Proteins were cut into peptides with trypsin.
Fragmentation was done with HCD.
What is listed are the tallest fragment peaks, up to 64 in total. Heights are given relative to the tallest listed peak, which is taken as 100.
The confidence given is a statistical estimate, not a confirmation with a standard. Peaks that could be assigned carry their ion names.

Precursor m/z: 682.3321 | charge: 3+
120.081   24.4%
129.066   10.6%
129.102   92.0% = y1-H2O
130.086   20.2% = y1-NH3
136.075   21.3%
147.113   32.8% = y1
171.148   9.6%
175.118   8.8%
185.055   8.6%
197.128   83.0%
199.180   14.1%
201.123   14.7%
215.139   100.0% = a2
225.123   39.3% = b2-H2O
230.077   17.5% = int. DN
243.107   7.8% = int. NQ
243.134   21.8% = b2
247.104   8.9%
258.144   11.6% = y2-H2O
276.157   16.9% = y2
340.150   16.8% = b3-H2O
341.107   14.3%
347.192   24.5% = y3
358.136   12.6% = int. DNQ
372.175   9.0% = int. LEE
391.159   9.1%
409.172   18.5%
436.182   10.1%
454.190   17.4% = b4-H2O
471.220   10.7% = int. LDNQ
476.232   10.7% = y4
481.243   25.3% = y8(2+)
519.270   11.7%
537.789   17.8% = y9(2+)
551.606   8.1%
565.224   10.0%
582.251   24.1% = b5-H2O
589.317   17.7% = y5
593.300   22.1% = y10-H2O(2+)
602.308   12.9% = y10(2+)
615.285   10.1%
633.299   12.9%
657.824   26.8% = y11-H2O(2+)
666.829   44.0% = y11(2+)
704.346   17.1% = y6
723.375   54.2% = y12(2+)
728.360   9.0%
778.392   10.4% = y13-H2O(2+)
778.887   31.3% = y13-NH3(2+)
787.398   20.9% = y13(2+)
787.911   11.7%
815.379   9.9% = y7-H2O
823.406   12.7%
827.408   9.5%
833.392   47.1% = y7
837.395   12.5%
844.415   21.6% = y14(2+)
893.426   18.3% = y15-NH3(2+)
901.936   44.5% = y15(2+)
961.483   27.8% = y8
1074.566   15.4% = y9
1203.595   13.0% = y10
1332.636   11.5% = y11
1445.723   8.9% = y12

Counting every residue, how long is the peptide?
It contains 17 residues.

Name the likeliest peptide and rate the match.
ELDNQLEELKEDLEAEK [0.90]

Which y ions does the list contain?
y1, y2, y3, y4, y5, y6, y7, y8, y9, y10, y11, y12, y13, y14 and y15.

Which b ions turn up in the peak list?
b2.

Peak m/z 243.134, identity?
What appears at m/z 243.134 is b2, namely the first 2 residues (EL), charge 1+.